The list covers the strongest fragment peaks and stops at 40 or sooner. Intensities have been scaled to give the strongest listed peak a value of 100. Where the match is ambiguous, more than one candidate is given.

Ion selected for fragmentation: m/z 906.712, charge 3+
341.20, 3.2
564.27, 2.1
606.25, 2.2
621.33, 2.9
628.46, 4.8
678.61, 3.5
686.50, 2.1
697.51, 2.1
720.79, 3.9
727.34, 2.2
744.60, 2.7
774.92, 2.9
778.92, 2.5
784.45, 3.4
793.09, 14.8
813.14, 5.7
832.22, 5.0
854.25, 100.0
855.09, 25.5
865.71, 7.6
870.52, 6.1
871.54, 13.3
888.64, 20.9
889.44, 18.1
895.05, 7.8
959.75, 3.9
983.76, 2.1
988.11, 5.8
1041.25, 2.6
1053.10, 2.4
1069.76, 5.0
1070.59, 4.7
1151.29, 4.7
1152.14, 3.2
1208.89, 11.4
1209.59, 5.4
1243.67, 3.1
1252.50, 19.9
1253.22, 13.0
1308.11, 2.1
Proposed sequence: no confident match

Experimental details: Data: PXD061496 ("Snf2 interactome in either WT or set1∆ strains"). The sample comes from Saccharomyces cerevisiae. Recorded for this sample: material: Snf2-GFP affinity purification; extract: GFP nanobody pull-down, in-gel trypsin digest. The peptides result from digestion with trypsin. Measurements were performed with Orbitrap Fusion as the instrument. MS2 resolution: low (0.5 m/z tolerance).